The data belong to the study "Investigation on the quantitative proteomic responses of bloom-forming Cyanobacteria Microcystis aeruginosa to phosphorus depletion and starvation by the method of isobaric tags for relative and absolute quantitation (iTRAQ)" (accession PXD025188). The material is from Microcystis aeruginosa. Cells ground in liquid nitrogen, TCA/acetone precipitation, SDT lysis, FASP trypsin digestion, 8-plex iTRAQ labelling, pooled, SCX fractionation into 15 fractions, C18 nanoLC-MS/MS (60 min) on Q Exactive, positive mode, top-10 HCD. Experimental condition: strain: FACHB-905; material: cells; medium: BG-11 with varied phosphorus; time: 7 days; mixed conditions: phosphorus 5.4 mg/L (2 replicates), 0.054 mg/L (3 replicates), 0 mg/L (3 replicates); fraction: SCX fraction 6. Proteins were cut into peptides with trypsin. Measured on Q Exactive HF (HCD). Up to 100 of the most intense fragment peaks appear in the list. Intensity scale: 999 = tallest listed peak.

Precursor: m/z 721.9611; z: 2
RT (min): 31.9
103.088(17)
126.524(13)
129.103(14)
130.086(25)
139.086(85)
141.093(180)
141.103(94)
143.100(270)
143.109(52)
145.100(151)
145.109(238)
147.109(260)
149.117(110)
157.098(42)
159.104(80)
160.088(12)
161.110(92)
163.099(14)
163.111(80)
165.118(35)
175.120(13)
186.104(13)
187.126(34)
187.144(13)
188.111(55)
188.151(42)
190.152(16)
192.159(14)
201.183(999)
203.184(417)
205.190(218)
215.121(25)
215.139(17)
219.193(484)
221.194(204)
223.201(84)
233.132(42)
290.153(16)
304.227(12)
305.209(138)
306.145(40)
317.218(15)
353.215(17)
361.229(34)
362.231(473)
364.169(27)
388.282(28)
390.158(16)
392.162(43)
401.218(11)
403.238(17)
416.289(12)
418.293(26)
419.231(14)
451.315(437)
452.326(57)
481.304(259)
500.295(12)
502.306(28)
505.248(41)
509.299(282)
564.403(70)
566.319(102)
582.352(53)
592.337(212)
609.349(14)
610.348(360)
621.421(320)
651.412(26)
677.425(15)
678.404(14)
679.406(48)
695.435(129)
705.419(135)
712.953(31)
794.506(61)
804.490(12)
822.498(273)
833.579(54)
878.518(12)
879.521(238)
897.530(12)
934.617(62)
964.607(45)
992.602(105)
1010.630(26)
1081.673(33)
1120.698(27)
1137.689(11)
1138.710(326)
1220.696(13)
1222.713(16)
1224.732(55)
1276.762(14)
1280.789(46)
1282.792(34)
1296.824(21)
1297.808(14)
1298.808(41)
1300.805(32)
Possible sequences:
1. [+304.2054]-GFTLVGLK[+304.2054] (98%)
Chemical formula: C54[13C]14H115N15[15N]2O16 | Calculated mass: 1441.9118 Da | Mass error: -2.9 ppm | Matched intensity: 37% | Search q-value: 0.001 | Protein match: Nucleoside diphosphate kinase (ndk, B0JHT4) | Residues: 29-36 | Residues whose order the peaks leave open: L4-V5
Fragment ions: 305.209 = tag ion, 362.231 = b(1), 451.315 = y(1), 481.304 = a(2), 509.299 = b(2), 564.403 = y(2), 582.352 = a(3), 592.337 = b(3)-H2O, 610.348 = b(3), 621.421 = y(3), 705.419 = b(4)-H2O, 712.953 = p-H2O++, 794.506 = a(5), 804.490 = b(5)-H2O, 822.498 = b(5), 833.579 = y(5), 879.521 = b(6), 934.617 = y(6), 964.607 = a(7), 992.602 = b(7)